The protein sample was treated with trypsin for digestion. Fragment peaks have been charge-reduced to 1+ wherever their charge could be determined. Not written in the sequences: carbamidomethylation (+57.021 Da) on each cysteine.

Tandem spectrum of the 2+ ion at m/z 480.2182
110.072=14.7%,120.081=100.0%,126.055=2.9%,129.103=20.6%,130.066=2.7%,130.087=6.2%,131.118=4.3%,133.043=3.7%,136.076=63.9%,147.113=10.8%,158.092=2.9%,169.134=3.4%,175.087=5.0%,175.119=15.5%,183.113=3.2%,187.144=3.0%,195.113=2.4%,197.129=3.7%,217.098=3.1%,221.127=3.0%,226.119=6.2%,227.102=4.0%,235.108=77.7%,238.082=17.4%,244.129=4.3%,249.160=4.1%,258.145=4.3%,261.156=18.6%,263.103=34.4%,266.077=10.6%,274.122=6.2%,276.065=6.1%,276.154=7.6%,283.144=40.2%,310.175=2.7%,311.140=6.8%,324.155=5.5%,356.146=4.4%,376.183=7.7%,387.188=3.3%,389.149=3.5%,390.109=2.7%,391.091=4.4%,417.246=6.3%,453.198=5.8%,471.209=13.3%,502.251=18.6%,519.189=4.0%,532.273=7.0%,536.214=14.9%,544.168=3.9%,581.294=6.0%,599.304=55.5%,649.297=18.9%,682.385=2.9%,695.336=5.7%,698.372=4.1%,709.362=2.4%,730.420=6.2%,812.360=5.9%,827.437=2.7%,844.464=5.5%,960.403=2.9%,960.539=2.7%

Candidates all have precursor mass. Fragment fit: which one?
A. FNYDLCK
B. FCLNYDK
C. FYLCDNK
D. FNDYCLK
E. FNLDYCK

C.

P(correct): 99%
Peak assignments: 120.081 imm F; 129.103 y1-H2O+; 130.087 y1-NH3+; 133.043 imm C(cam); 136.076 imm Y; 147.113 y1+; 244.129 y2-NH3+; 261.156 y2+; 274.122 int. LC; 276.065 int. CD; 283.144 a2+; 311.140 b2+; 376.183 y3+; 389.149 int. LCD; 390.109 int. CDN; 471.209 precursor-H2O++; 519.189 y4-NH3+; 536.214 y4+; 649.297 y5+; 812.360 y6+